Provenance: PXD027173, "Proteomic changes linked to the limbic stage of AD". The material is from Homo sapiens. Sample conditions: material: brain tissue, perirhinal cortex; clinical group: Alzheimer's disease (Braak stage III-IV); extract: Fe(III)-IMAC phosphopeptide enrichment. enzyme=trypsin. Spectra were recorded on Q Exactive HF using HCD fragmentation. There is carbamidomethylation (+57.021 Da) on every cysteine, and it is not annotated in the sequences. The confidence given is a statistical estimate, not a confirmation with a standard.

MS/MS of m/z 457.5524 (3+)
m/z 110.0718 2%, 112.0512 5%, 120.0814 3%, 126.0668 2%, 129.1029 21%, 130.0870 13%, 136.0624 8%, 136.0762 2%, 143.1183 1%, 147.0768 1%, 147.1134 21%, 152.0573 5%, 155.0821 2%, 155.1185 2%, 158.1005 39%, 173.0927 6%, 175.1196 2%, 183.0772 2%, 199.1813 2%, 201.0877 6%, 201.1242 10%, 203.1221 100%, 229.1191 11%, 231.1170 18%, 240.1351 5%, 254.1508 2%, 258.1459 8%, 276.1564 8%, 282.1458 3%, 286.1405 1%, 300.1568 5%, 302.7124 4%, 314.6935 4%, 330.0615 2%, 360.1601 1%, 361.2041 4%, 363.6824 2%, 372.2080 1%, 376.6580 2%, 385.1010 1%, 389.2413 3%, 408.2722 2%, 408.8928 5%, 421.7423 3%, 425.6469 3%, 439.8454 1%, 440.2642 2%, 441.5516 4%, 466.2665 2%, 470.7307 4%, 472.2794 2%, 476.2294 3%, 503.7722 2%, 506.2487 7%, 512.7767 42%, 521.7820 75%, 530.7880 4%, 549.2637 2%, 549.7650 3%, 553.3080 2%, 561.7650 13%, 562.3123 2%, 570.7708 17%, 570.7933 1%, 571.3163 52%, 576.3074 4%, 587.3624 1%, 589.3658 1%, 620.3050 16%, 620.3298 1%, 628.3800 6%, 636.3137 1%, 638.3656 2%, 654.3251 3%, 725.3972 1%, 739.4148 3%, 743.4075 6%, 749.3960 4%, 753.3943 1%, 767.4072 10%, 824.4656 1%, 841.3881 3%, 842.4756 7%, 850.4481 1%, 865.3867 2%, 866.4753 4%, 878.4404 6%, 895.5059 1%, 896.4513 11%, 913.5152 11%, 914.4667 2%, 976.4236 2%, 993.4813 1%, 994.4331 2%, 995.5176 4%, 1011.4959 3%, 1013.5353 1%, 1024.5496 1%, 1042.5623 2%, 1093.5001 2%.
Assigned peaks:
y1-H2O	129.1029
y1-NH3	130.0870
y1	147.1134
int. EA-CO	173.0927
int. EA-H2O	183.0772
int. EA	201.0877
int. VE-CO	201.1242
a2	203.1221
int. VE	229.1191
b2	231.1170
y2-H2O	258.1459
y2	276.1564
int. VEA-H2O	282.1458
int. AVD	286.1405
int. VEA	300.1568
y5-H3PO4++	314.6935
b3	360.1601
y5++	363.6824
y3	389.2413
y7-H3PO4++	421.7423
y7++	470.7307
y4-H3PO4	472.2794
y8++	506.2487
y9-H3PO4++	521.7820
y9-H2O++	561.7650
y9++	570.7708
y10-H3PO4++	571.3163
y10++	620.3050
y5-H3PO4	628.3800
y6-H3PO4	743.4075
y6	841.3881
y7-H3PO4	842.4756
y8-H3PO4	913.5152
y8-H2O	993.4813
y8	1011.4959
y9-H3PO4	1042.5623
Best hit: MVEAVDRT[Phospho]IEK [almost certain]
Modified residues: phosphorylation on T8
Calculated monoisotopic mass: 1369.6313 Da
Cleavages seen: 9 of 10
From protein: Protein ZNF365 (ZNF365, Q70YC5)
Protein positions: 168-178
Observed mass: 1369.635 Da
Residues the ladder does not order: R7-T8